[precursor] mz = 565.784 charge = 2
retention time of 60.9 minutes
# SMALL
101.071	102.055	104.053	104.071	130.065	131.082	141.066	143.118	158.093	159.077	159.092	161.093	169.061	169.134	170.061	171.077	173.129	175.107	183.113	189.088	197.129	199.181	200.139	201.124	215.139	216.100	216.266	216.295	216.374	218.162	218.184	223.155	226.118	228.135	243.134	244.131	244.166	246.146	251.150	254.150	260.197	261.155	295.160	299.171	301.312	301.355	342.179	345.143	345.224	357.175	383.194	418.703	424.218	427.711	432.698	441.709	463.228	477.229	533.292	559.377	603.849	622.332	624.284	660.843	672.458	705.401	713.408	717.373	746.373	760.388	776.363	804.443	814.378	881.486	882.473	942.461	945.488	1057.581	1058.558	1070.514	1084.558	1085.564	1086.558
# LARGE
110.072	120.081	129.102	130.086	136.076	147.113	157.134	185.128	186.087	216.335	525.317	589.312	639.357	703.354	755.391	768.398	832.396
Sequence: ANLENPM[Oxidation]RLG
How sure: 99%
Chemical formula: C46H79N15O16S
Monoisotopic mass: 1129.5550 Da
Matched intensity: 26%
Residues whose order the peaks leave open: A1-N2, P6-M7, R8-G10
Fragment matches: 102.055 E immonium, 104.053 M immonium, 158.093 a2, 169.061 b2-NH3, 186.087 b2, 295.160 y5^2, 299.171 b3, 345.224 y3, 525.317 y5-CH4SO, 589.312 y5, 639.357 y6-CH4SO, 703.354 y6, 768.398 y7-CH4SO, 832.396 y7, 881.486 y8-CH4SO, 945.488 y8

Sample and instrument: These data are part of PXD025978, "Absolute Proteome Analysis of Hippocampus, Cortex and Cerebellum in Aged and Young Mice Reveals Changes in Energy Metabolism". Organism: Mus musculus. Conditions of this sample: strain: C57BL/10J; extract: SDS lysate, MED FASP LysC and trypsin digest. The proteins had been digested by trypsin. Instrument: Q Exactive HF; fragmentation: HCD.